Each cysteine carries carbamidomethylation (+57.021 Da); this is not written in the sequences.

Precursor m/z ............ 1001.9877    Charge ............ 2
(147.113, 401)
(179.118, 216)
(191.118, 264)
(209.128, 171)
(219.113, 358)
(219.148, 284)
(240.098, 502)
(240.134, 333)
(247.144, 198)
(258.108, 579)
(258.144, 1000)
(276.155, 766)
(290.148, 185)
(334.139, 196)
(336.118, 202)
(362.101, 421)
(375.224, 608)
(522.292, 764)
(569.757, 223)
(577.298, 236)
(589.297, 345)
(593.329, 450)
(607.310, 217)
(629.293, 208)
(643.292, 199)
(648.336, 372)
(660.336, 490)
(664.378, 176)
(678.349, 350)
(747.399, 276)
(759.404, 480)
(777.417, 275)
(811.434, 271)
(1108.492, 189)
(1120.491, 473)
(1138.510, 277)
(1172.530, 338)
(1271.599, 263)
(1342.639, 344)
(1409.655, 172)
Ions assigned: {"147.113": "y1+ +K", "276.155": "y2+ +E", "375.224": "y3+ +V", "522.292": "y4+ +F", "593.329": "y5+ +A", "811.434": "y7+ +FA", "1172.530": "y10+ +MDD", "1271.599": "y11+ +V", "1342.639": "y12+ +A", "258.108": "b2+ +EQ", "258.144": "y2-H2O+", "240.098": "b2-H2O+", "191.118": "int(FA-CO)", "219.113": "int(FA)", "219.148": "int(FV-CO)", "247.144": "int(FV)", "290.148": "int(FAA)", "334.139": "int(DFA)", "362.101": "int(MDD)"}
Likeliest peptide: EQLK[+162.0528]AVMDDFAAFVEK - 90%
Modifications: a hexose on K4; Bonds covered: 10 of 15; Protein's organism: Homo sapiens; Measured neutral mass: 2001.961 Da

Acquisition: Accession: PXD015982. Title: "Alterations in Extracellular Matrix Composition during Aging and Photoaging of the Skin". The sample analysed here came from Homo sapiens. Experimental condition: material: skin, inner arm (sun-protected); extract: cellular fraction (NaCl/CHAPS). The digestion used trypsin. Data were collected on LTQ Orbitrap Velos.